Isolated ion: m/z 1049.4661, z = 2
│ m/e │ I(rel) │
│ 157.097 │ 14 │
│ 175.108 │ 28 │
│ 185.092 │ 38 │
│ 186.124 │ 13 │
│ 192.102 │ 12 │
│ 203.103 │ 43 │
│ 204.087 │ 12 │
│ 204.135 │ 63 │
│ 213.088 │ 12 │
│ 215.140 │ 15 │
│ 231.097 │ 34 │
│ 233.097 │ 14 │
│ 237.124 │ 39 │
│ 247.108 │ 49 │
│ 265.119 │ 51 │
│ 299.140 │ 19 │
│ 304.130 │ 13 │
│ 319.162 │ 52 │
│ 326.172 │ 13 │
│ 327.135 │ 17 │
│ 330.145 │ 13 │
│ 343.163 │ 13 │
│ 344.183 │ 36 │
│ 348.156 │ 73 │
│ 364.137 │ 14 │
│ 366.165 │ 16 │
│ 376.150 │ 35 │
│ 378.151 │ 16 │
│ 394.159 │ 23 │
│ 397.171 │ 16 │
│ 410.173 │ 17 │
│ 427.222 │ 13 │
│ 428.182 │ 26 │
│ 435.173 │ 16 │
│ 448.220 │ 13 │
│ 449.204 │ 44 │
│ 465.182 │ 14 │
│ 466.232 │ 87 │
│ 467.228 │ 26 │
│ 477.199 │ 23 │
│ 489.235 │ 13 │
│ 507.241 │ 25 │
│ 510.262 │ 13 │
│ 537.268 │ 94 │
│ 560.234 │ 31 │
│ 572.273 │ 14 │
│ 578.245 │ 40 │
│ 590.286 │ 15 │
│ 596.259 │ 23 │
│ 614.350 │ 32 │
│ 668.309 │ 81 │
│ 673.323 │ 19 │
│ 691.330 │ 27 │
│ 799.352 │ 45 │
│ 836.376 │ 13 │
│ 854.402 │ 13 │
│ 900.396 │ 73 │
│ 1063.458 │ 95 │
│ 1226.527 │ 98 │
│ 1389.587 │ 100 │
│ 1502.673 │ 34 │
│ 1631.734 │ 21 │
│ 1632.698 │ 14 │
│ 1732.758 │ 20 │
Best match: TTYTELYYYTMMAFDGK
Estimated confidence: near certain, 99%
Modifications: none
Precursor error: +3.1 ppm
Cleavages seen: 13 of 16
Order not fixed by the main ion series: T4-E5, G16-K17
Explained peaks:
1389.587,y11
1226.527,y10
1063.458,y9
537.268,y5
466.232,y4
668.309,y6
900.396,y8
348.156,b3-H2O
204.135,y2
319.162,y3
265.119,int. TY
247.108,int. TY-H2O
799.352,y7
449.204,b4-H2O
203.103,b2
578.245,b5-H2O
237.124,int. TY-CO
185.092,b2-H2O
344.183,int. TEL
376.150,int. YTE-H2O
231.097,int. TE
1502.673,y12
175.108,a2
691.330,b6-H2O
428.182,int. YYT
596.259,b5
394.159,int. YTE
1732.758,y14
299.140,int. YY-CO
327.135,int. YY
410.173,int. YYT-H2O
435.173,int. TMMA
366.165,b3
465.182,int. MAFD
364.137,int. TMM
233.097,int. TM
1632.698,b13
854.402,b7-H2O
326.172,int. TEL-H2O
448.220,y4-H2O
186.124,y2-H2O
213.088,int. TE-H2O

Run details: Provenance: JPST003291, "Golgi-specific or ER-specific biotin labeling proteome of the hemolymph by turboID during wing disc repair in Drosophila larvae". Sample from Drosophila melanogaster. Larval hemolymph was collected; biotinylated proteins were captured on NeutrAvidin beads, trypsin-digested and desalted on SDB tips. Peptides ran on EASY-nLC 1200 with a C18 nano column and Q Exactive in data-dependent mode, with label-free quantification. The proteins were cleaved with trypsin. How were the spectra acquired? On Q Exactive, using HCD.